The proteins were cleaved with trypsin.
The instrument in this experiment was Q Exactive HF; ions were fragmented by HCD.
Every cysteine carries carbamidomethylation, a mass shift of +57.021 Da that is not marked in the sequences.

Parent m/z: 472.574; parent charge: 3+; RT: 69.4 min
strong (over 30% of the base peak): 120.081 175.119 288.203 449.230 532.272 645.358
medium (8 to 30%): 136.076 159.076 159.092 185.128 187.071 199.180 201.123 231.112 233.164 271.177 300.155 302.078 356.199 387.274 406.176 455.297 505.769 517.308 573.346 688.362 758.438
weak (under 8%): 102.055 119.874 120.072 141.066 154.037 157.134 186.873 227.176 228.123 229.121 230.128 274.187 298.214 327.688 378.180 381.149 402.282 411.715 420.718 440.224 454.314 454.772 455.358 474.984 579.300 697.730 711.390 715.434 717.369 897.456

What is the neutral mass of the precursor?
The m/z less the proton mass (1.00728), all multiplied by 3, is 1414.700 Da.

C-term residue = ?
R = arginine.

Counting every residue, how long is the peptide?
Length: 12 residues.

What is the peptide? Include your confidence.
(-17.03)-QFFIGEGHDVKR
Conf.: very strong

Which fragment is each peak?
imm E = 102.055; imm F = 120.081; GE-CO internal = 159.076; y1 = 175.119; GE internal = 187.071; a2 = 231.112; IGE internal = 300.155; y5^2 = 327.688; y6^2 = 356.199; a3 = 378.180; GEGH internal = 381.149; y3 = 402.282; b3 = 406.176; y7-H2O^2 = 411.715; y7^2 = 420.718; y8-H2O^2 = 440.224; y8^2 = 449.230; y9^2 = 505.769; y4 = 517.308; y10^2 = 579.300; y6 = 711.390; y8 = 897.456

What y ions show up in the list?
y1, y3, y4, y5, y6, y7, y8, y9 and y10.

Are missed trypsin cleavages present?
1, C-terminal to K11.

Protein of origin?
Aminopeptidase (BSQ49_00620, A0A3S6QR89, Liquorilactobacillus hordei), residues 459 to 470.